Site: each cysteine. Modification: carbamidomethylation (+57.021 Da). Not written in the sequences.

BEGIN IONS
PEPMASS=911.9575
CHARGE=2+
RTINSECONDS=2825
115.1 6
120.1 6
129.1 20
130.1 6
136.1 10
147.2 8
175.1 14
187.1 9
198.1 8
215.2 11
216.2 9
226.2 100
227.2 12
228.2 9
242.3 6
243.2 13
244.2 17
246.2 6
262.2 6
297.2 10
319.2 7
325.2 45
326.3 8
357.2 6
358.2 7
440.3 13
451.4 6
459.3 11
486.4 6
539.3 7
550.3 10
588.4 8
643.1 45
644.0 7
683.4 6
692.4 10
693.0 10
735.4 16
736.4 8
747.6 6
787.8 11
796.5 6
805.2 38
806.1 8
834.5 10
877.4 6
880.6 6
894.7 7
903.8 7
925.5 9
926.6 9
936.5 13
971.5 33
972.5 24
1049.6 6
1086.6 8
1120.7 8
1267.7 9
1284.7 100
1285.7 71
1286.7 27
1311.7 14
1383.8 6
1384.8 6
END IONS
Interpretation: DVPQVPTDHVFEVNAR
Estimated confidence: very strong
Molecular formula: C80H123N23O26; Monoisotopic mass: 1821.9010 Da; Intensity explained: 47%; Bonds covered: 11 of 15; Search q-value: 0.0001; Neutral mass: 1821.900 Da; Order not shown by the fragments: D1-V2, P3-Q4, P6-T7, V13-N14
Peak identities: 120.1 is F immonium, 175.1 is y1, 187.1 is a2, 198.1 is b2-NH3, 215.2 is b2, 246.2 is y2, 440.3 is b4, 459.3 is y4, 539.3 is b5, 588.4 is y5, 643.1 is y11 2+, 692.4 is y12 2+, 735.4 is y6, 736.4 is y6 iso1, 747.6 is y13-H2O 2+, 805.2 is y14 2+, 834.5 is y7, 971.5 is y8, 1086.6 is y9, 1267.7 is y11-NH3, 1284.7 is y11, 1285.7 is y11 iso1, 1383.8 is y12, 1384.8 is y12 iso1

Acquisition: Species sampled: Exaiptasia diaphana. Sample conditions: material: host tissue fraction (symbionts removed). Protease for the digest: trypsin. Instrument: Orbitrap Fusion Lumos (fragmentation by HCD). Fragment m/z values are accurate only to about 0.5.